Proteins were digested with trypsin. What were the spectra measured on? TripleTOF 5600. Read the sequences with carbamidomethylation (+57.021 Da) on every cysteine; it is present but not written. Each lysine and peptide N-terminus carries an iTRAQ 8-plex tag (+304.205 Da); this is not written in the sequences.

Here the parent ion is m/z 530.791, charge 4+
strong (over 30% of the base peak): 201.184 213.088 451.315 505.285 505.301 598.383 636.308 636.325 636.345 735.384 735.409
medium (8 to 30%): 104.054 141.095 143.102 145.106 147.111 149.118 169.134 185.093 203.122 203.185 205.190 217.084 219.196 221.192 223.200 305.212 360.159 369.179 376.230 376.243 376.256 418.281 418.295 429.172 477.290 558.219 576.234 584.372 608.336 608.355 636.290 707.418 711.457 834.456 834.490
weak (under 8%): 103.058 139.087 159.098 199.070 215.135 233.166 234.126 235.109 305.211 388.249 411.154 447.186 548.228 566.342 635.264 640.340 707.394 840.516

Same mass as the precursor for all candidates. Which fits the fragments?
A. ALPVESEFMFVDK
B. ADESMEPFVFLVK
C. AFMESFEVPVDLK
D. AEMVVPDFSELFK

AEMVVPDFSELFK, option D. The matched b and y ions number 3 for A, 3 for B, 2 for C and 9 for D.

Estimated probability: 0.99
Ion assignments: 451.315 (y1), 598.383 (y2), 711.457 (y3), 840.516 (y4), 376.256 (b1), 505.285 (b2), 636.325 (b3), 735.409 (b4), 834.456 (b5), 477.290 (a2), 608.336 (a3), 360.159 (internal-EMV), 447.186 (internal-PDFS), 104.054 (immonium M), 305.211 (tag ion)